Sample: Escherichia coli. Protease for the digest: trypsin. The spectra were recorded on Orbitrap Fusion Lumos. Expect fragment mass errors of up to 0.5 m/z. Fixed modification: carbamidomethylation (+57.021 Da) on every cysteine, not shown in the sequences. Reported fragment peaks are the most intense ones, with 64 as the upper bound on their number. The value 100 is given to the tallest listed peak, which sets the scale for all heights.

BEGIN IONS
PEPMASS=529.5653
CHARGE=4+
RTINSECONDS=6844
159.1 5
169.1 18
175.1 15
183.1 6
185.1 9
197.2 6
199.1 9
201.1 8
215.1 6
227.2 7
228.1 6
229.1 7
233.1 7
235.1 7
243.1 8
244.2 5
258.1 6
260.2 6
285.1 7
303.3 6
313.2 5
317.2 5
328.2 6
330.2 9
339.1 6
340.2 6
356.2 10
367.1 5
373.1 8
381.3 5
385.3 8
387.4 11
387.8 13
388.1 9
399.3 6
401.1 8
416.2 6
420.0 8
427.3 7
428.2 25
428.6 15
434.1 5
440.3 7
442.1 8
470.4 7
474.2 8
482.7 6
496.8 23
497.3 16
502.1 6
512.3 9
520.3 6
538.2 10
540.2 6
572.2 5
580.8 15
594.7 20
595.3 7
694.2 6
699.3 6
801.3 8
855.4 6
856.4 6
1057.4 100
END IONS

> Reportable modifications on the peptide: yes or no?
None.

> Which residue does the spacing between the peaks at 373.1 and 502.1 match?
The gap amounts to 129.0; the matching residue is glutamate (E) at residue mass 129.0.

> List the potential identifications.
RVEGTGVRHPVQALLEIIK
Posterior probability: 0.99

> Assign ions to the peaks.
b8++ (428.2); b9++ (496.8); b11++ (594.7); y3-NH3+ (356.2); b3+ (385.3); b4+ (442.1); y3+ (373.1); y2+ (260.2); y4+ (502.1); b13++ (694.2); b7+ (699.3); b8+ (855.4); b3-H2O+ (367.1)